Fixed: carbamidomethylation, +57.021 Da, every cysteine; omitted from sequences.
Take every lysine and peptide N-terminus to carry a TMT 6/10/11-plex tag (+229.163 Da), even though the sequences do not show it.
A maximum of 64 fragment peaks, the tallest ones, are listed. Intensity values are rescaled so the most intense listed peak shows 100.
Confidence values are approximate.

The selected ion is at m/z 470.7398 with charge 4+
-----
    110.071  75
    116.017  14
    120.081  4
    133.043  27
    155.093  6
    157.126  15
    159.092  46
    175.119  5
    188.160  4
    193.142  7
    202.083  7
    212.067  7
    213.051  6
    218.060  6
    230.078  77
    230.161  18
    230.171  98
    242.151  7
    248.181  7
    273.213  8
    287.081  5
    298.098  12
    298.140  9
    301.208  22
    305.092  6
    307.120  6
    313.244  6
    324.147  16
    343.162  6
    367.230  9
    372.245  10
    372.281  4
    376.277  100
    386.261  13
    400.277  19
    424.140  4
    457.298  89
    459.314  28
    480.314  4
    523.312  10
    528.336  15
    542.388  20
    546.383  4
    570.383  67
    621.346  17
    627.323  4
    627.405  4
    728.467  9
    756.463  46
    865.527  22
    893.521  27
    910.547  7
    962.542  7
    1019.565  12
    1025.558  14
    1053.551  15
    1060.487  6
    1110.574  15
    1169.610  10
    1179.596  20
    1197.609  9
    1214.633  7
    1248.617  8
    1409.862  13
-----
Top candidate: AVGIWHCGSCM[Oxidation]K
Conf.: 0.99
Could also be: none close
PTMs: oxidation on M11; Error: -0.4 ppm; Protein match: Large ribosomal subunit protein eL43 (RPL37A, P61513); Stretches of unproven order: none
Ions assigned: 376.277 is y1 +K; 523.312 is y2 +M[Oxidation]; 301.208 is b1 +A; 400.277 is b2 +V; 457.298 is b3 +G; 570.383 is b4 +I; 756.463 is b5 +W; 893.521 is b6 +H; 1053.551 is b7 +C; 1110.574 is b8 +G; 1197.609 is b9 +S; 459.314 is y2-CH4SO; 1060.487 is y7-CH4SO; 1179.596 is b9-H2O; 273.213 is a1; 372.281 is a2; 542.388 is a4; 728.467 is a5; 865.527 is a6; 1025.558 is a7; 1169.610 is a9; 627.323 is precursor+++; 218.060 is int CG; 287.081 is int CGS-H2O; 298.098 is int HC; 305.092 is int CGS; 324.147 is int WH; 110.071 is immonium H; 133.043 is immonium C(cam); 159.092 is immonium W; 230.171 is cleaved tag

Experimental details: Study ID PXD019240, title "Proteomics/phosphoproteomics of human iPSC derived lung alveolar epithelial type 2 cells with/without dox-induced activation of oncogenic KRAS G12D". The sample derives from Homo sapiens. Experimental condition: strain: iPSC line with NKX2-1 GFP and SFTPC tdTomato reporters; material: iPSC-derived alveolar epithelial type 2 cells; genotype: doxycycline-inducible KRAS G12D in AAVS1; extract: whole proteome; tmt mix: doxycycline vs vehicle. The enzyme used for digestion was trypsin. Source instrument: Q Exactive HF-X. Fragment m/z values are singly charged equivalents where a charge could be assigned, and as recorded otherwise.